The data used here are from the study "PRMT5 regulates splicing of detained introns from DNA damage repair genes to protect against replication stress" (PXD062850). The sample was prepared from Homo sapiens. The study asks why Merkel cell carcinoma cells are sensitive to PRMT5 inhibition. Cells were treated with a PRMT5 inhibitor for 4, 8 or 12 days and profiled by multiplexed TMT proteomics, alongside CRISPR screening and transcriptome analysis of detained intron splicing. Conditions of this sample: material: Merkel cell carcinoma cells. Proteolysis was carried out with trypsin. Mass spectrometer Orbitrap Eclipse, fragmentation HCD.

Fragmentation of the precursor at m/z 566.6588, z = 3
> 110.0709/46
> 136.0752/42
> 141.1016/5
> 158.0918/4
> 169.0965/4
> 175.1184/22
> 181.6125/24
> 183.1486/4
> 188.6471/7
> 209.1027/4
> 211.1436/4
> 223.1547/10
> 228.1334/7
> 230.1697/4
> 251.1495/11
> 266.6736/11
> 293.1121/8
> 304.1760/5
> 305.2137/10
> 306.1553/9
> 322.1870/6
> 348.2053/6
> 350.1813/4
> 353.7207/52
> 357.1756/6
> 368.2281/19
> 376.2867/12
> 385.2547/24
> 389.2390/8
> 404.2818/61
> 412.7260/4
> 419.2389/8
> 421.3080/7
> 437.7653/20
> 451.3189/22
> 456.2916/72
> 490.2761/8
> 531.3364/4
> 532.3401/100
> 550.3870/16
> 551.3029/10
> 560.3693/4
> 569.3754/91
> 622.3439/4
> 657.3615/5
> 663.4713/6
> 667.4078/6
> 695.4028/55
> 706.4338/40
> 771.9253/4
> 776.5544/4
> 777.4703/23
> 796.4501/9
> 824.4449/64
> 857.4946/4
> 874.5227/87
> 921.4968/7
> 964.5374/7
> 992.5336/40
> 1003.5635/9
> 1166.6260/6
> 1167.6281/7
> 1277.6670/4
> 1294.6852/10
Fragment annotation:
ion	m/z
b2	532.34
y5	569.38
y8	874.52
y4	456.29
b4	824.44
b1	404.28
b3	695.40
y6^2	353.72
Imm-H	110.07
Imm-Y	136.08
b6	992.53
y6	706.43
y3	385.25
y7	777.47
y1	175.12
y8^2	437.77
y3-NH3	368.23
a1	376.29
internal HL	251.15
internal HL-CO	223.15
y11	1294.69
intact tag	305.21
internal PAH	306.16
a4	796.45
y9	1003.56
internal PAHL	419.24
internal PAHLA	490.28
internal YE	293.11
y7^2	389.24
b5	921.50
y10 isotope	1167.63
a6	964.54
a3	667.41
y10	1166.63
internal AHL	322.19
b9^2	657.36
internal PA-CO	141.10
y1-NH3	158.09
internal AH	209.10
internal PA	169.10
y8-NH3	857.49
y11-NH3	1277.67
internal PL	211.14
internal PL-CO	183.15
Peptide candidates:
#1 [TMTpro]-VQYEPAHLAPLR, 0.99
Modifications: a TMTpro tag on the N-terminus
Elemental formula: C72[13C]7H125N19[15N]2O20
Protein's organism: Homo sapiens
Order not fixed by the main ion series: P10-L11